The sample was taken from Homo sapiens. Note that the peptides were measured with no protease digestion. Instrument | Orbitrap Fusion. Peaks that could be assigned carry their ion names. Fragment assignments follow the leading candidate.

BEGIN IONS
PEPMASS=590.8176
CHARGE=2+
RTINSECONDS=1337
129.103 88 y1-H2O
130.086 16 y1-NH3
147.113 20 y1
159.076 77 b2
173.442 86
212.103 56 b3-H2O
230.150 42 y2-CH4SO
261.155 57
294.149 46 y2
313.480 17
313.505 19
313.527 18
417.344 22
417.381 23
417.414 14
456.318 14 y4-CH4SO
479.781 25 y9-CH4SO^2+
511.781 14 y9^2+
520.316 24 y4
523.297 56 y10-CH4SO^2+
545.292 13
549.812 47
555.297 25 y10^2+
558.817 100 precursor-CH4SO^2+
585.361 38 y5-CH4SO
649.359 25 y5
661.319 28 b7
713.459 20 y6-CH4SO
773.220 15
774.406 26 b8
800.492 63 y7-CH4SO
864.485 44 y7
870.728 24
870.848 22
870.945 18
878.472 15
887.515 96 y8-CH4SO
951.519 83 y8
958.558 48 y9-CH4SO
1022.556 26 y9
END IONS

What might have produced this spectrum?
ASASSKELLM(ox)K
Estimated probability: 0.99

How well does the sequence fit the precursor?
theoretical_mz=590.8157; error=+3.2 ppm.

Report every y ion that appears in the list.
y1, y2, y4, y5, y7, y8, y9 and y10.

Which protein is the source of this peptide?
Elongation factor Ts, mitochondrial (TSFM, P43897), residues 42 to 52.

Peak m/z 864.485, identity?
m/z: 864.485 | Ion: y7 | Description: the last 7 residues (SKELLMK), charge 1+